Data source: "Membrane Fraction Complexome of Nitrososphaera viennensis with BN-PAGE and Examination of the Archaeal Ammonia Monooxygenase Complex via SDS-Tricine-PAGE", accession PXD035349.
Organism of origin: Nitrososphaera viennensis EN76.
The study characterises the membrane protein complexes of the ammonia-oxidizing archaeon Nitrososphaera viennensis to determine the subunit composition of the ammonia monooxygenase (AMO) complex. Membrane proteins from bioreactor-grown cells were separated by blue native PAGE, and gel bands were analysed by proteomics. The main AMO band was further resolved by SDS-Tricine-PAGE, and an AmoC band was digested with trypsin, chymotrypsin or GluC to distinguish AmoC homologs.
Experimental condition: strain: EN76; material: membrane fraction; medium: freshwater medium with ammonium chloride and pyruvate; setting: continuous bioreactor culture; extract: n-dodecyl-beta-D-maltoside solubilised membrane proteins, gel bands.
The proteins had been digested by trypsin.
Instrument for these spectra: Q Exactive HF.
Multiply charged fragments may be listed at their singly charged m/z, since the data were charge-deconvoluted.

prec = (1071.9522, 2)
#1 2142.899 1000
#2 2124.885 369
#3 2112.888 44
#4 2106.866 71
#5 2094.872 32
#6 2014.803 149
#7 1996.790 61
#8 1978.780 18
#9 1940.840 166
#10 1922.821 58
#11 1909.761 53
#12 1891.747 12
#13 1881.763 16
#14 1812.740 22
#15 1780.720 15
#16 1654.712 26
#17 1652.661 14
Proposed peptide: no reliable match
Observed mass: 2141.890 Da